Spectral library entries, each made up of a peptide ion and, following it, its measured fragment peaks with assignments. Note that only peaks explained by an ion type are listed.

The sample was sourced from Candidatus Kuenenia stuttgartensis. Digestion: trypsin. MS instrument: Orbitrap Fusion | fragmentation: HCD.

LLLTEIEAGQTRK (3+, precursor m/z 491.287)
129.103 = 5 = y1-H2O
187.145 = 12 = internal LT-CO
197.130 = 25 = internal LT-H2O
199.182 = 100 = a2
203.104 = 9 = internal TE-CO
215.140 = 23 = internal LT
227.177 = 44 = b2
231.099 = 24 = internal TE
243.135 = 8 = internal EI
326.173 = 31 = internal LTE-H2O
330.695 = 5 = y6²⁺
344.184 = 21 = internal LTE
386.208 = 4 = y7-H2O²⁺
395.217 = 6 = y7²⁺
404.264 = 6 = y3
451.759 = 17 = y8²⁺
457.268 = 7 = internal LLTE
473.227 = 6 = internal TEIE
507.275 = 13 = y9-H2O²⁺
516.281 = 19 = y9²⁺
532.323 = 6 = y4
557.800 = 5 = y10-H2O²⁺
566.805 = 51 = y10²⁺
589.345 = 42 = y5
614.342 = 11 = y11-H2O²⁺
623.347 = 61 = y11²⁺
660.383 = 61 = y6
670.884 = 5 = y12-H2O²⁺
679.890 = 13 = y12²⁺
771.416 = 7 = y7-H2O
789.426 = 88 = y7
902.511 = 44 = y8
1031.554 = 29 = y9
1132.602 = 16 = y10
Conf.: 99%

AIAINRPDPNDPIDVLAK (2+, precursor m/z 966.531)
129.103 = 24 = y1-H2O
147.114 = 11 = y1
157.134 = 11 = a2
185.129 = 10 = b2
218.151 = 25 = y2
256.167 = 12 = b3
326.173 = 22 = internal DPI
331.236 = 22 = y3
430.304 = 24 = y4
545.333 = 10 = y5
590.295 = 16 = y11-NH3²⁺
639.396 = 19 = b6
685.368 = 13 = b13-H2O²⁺
751.887 = 35 = b14²⁺
755.470 = 53 = y7
801.421 = 13 = b15²⁺
851.477 = 98 = b8
1081.594 = 43 = y10
1177.601 = 100 = b11
1502.766 = 32 = b14
1601.835 = 18 = b15
1714.921 = 11 = b16
Conf.: 99%

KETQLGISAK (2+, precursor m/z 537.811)
129.103 = 99 = y1-H2O
130.087 = 18 = y1-NH3
147.114 = 33 = y1
200.141 = 4 = y2-H2O
218.151 = 17 = y2
230.115 = 6 = internal TQ
240.136 = 34 = b2-H2O
241.120 = 9 = b2-NH3
258.146 = 16 = b2
305.184 = 40 = y3
329.184 = 4 = b6²⁺
343.199 = 3 = internal TQL
359.194 = 5 = b3
400.221 = 5 = internal TQLG
418.268 = 8 = y4
470.227 = 5 = b4-NH3
475.290 = 36 = y5
487.254 = 4 = b4
528.809 = 21 = parent-H2O²⁺
529.300 = 41 = parent-NH3²⁺
572.343 = 5 = a5
583.310 = 4 = b5-NH3
588.375 = 30 = y6
600.338 = 9 = b5
640.333 = 3 = b6-NH3
657.360 = 11 = b6
698.423 = 3 = y7-H2O
699.407 = 9 = y7-NH3
716.434 = 16 = y7
742.450 = 4 = a7
770.445 = 15 = b7
799.472 = 6 = y8-H2O
817.482 = 100 = y8
839.466 = 6 = b8-H2O
857.478 = 8 = b8
910.504 = 6 = b9-H2O
928.514 = 21 = b9
946.525 = 83 = y9
Conf.: 99%